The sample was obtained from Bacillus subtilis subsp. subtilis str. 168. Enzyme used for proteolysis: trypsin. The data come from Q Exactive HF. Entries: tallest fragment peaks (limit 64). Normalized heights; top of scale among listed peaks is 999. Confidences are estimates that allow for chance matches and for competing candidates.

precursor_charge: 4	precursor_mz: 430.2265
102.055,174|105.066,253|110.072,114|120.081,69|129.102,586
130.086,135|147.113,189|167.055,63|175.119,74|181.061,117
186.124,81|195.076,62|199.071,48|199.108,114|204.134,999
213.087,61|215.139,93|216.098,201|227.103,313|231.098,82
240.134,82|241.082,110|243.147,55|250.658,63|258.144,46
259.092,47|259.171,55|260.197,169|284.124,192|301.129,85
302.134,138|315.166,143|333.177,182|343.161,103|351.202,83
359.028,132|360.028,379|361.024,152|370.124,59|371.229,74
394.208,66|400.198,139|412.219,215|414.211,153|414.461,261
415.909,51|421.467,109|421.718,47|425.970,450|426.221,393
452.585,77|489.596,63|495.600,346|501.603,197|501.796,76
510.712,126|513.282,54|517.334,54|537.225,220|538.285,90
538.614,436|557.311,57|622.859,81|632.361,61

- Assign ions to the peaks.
  y1-H2O (129.102); precursor-NH3(4+) (425.970); precursor-NH3(4+) M+1 (426.221); b2 (216.098); y12(3+) (501.603); y1 (147.113); immonium E (102.055); y2 (260.197); y1-NH3 (130.086); y10(2+) (622.859); y8(2+) (501.796); y3-H2O (371.229); y4-NH3(2+) (250.658); y5 (632.361); y9-H2O(2+) (557.311); y4(2+) (259.171); y4 (517.334); b2-NH3 (199.071)

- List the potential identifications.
  SQEELEKELDKELK
Confidence: near certain, 99%
Runners-up: none found

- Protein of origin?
  Uncharacterized lipoprotein YjhA (yjhA, O34725), residues 37 to 50.

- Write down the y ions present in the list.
  y1, y2, y4, y5, y8, y10 and y12.

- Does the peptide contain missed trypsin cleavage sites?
  The peptide has 2, after K7 and K11.

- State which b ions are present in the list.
  b2.